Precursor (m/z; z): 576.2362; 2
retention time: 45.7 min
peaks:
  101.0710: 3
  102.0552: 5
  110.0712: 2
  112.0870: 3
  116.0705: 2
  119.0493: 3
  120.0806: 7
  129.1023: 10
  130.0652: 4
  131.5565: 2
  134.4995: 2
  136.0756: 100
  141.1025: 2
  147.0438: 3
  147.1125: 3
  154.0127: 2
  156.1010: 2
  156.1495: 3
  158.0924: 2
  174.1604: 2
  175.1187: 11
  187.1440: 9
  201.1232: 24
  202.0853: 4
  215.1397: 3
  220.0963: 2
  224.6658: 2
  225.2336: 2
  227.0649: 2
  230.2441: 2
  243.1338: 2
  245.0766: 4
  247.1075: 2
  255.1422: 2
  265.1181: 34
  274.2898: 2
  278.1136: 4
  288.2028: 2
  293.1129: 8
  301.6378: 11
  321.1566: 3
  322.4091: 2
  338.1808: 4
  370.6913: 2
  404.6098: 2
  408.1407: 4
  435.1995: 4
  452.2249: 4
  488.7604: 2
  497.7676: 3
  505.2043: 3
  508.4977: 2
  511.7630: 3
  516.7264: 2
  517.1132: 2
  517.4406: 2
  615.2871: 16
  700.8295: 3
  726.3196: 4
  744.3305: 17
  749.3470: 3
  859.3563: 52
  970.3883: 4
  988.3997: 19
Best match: YEDEYNYR, 99%
Calculated mass: 1150.4567 Da
Mass error: +1.0 ppm
Share of listed intensity explained: 67%
Cleavages seen: 7 of 7
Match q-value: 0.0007
Precursor neutral mass: 1150.458 Da
Annotated peaks:
- 175.1187: y1
- 338.1808: y2
- 452.2249: y3
- 615.2871: y4
- 744.3305: y5
- 859.3563: y6
- 988.3997: y7
- 293.1129: b2
- 408.1407: b3
- 158.0924: y1-NH3
- 321.1566: y2-NH3
- 435.1995: y3-NH3
- 726.3196: y5-H2O
- 970.3883: y7-H2O
- 265.1181: a2
- 227.0649: internal ED-H2O
- 245.0766: internal ED
- 278.1136: internal YN
- 102.0552: imm(E)
- 112.0870: imm(R-NH3)
- 136.0756: imm(Y)

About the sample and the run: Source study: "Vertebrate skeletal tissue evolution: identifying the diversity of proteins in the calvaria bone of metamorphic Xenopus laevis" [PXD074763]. organism=Xenopus laevis. Experimental condition: material: calvaria bone (frontoparietal); time: stage NF60 (metamorphic tadpole). Digestion of the proteins employed trypsin. The mass spectrometer used was Q Exactive HF-X, with HCD as the fragmentation method.